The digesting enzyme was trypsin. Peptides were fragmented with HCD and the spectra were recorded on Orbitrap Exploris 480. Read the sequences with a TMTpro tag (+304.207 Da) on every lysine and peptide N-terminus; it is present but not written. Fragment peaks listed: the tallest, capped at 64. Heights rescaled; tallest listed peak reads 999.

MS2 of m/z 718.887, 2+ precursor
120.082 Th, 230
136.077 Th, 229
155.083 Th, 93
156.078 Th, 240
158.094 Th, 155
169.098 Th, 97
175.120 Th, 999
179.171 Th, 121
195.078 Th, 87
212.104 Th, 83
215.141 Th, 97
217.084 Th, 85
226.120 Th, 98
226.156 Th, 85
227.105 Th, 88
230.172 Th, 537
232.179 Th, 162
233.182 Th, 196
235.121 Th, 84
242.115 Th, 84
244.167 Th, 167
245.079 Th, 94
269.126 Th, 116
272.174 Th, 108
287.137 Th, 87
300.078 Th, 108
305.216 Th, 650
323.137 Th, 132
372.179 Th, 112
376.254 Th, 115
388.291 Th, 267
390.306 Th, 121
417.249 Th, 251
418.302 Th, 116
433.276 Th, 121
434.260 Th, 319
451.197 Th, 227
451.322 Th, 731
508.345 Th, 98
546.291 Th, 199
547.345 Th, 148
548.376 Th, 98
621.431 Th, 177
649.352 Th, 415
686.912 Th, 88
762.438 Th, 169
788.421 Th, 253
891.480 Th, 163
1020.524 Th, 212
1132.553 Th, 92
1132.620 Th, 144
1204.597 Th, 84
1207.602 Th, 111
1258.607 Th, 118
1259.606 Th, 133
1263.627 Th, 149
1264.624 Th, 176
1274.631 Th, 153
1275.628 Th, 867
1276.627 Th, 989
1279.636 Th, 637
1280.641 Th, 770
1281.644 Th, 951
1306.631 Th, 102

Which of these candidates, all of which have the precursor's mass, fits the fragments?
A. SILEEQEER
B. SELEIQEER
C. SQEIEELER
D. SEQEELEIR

Pick C, SQEIEELER. Match counts for b and y ions: 1 for A, 1 for B, 8 for C and 5 for D.

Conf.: almost certain, 99%
Assignments: y1 175.120, y3 417.249, y4 546.291, y6 788.421, b3 649.352, b4 762.438, b5 891.480, b6 1020.524, y1-17 158.094, y2-17 287.137, cleaved tag 305.216